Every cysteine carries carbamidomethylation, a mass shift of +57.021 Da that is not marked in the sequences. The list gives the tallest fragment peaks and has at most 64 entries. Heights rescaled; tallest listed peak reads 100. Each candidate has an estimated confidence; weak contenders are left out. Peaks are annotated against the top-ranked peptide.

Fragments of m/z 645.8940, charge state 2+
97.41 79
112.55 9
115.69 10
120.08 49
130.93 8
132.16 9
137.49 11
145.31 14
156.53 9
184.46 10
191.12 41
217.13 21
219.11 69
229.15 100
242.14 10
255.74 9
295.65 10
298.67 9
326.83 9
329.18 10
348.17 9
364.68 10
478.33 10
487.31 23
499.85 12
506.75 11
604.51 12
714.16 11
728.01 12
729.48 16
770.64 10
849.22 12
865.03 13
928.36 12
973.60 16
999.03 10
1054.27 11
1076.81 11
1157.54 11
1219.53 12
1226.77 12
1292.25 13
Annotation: 120.08 is imm(F), 191.12 is a2, 219.11 is b2, 487.31 is y9++, 729.48 is y7, 973.60 is y9
Best candidate: AFVPFVASVLIK [90%]
Formula: C65H103N13O14
Intensity explained: 28%
Cleavages seen: 3 of 11
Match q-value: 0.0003
Observed mass: 1289.773 Da
Order not shown by the fragments: A1-F2, P4-F5, V6-K12

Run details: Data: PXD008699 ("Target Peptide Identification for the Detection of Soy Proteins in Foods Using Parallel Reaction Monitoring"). Taxonomy: Glycine max. Sample conditions: material: seed (soy ingredient); extract: Tris-HCl urea DTT PVPP buffer, tryptic digest. Protease for the digest: trypsin. Which instrument and fragmentation? Q Exactive and HCD.